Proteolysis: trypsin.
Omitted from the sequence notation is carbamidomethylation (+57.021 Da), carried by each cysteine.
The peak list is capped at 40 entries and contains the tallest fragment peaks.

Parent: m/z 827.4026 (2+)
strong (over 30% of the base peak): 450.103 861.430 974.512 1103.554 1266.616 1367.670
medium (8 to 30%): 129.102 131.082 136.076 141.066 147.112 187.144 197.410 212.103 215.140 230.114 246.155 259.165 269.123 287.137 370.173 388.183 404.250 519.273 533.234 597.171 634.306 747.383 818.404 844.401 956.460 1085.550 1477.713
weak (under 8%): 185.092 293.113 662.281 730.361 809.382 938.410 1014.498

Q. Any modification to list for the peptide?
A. No, nothing to report.

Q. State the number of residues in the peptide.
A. 14 residues.

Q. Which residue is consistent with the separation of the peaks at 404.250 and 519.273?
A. Observed difference: 115.023. Matching residue: aspartate (D). Residue mass: 115.027.

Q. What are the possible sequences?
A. GTQTYEINLDDKEK
Chance of being right: 0.99

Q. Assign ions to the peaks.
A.
  129.102 y1-H2O
  131.082 a2
  136.076 immonium Y
  141.066 b2-H2O
  147.112 y1
  212.103 internal TQ-H2O
  230.114 internal TQ
  269.123 b3-H2O
  287.137 b3
  293.113 internal YE
  370.173 b4-H2O
  388.183 b4
  404.250 y3
  519.273 y4
  533.234 b5-H2O
  634.306 y5
  662.281 b6-H2O
  730.361 y6-NH3
  747.383 y6
  818.404 p-H2O^2
  844.401 y7-NH3
  861.430 y7
  974.512 y8
  1085.550 y9-H2O
  1103.554 y9
  1266.616 y10
  1367.670 y11
  1477.713 y12-H2O

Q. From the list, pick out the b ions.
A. b3 and b4.

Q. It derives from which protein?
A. Nephrocystin 3-like N-terminal domain-containing protein (SMACR_04673, A0A8S8ZQF2), residues 547 to 560.

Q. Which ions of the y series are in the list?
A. y1, y3, y4, y5, y6, y7, y8, y9, y10 and y11.